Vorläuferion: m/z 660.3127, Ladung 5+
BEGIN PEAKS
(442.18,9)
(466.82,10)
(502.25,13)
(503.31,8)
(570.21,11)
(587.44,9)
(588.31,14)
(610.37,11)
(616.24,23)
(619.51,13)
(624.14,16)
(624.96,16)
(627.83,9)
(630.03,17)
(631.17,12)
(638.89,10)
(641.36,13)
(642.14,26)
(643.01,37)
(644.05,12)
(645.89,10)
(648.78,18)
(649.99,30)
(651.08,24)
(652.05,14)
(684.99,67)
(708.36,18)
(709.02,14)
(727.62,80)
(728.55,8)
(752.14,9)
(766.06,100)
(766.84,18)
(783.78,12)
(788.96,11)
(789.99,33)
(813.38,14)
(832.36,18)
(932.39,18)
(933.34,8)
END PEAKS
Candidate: AGEASAESTGAADGAAPEEGEAKKTEAPAAAGPEAK, high
Calculated monoisotopic mass: 3296.5281 Da | Bond coverage: 5 of 35 | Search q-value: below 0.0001 | Protein match: Brain acid soluble protein 1 (Basp1, Q91XV3) | Observed mass: 3296.527 Da
Fragment matches: 616.24 is b7, 643.01 is y7, 644.05 is y7 13C, 684.99 is y21^3+ or y14^2+, 727.62 is y23^3+, 766.06 is y24^3+, 813.38 is y26^3+ or y17^2+, 932.39 is b11, 933.34 is b11 13C

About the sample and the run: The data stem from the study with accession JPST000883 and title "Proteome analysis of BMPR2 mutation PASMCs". The specimen is from Mus musculus. Sample conditions: material: pulmonary artery smooth muscle cells; treatment: hypoxia. The proteins were cleaved with trypsin. Acquisition instrument: Orbitrap Fusion ETD. MS2 resolution: low (0.5 m/z tolerance).